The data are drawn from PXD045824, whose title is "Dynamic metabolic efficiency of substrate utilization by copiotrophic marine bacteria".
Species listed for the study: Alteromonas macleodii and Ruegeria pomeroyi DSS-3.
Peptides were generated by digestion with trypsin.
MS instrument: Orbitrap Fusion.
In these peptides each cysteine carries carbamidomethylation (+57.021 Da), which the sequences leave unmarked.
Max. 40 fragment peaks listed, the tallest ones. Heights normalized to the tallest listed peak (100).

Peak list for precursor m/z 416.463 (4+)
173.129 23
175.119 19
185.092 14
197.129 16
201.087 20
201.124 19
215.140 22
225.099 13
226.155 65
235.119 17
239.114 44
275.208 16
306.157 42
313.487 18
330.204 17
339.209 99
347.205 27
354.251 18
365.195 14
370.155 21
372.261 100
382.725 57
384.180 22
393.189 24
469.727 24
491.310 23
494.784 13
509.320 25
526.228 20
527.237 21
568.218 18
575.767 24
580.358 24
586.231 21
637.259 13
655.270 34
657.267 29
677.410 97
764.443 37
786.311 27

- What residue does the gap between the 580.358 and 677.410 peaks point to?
  A gap of 97.052 fits proline (P), residue mass 97.053.

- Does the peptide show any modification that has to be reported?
  No reportable modification.

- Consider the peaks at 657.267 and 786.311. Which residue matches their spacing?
  Subtraction gives 129.044, which matches the residue mass of glutamate (E) (129.043).

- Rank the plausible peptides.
  MTHSEAELSPAHPKK (confidence 99%)

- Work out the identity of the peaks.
  173.129 is int(LS-CO), 185.092 is int(SP), 201.087 is int(EA), 201.124 is int(LS), 225.099 is int(HS), 226.155 is int(PK), 235.119 is int(HP), 239.114 is int(TH), 275.208 is y2, 306.157 is int(PAH), 339.209 is y6^2, 354.251 is y3-H2O, 370.155 is b3, 372.261 is y3, 382.725 is y7^2, 393.189 is int(SPAH), 491.310 is y4-H2O, 494.784 is y9-H2O^2, 509.320 is y4, 568.218 is b5-H2O, 580.358 is y5, 586.231 is b5, 657.267 is b6, 677.410 is y6, 764.443 is y7, 786.311 is b7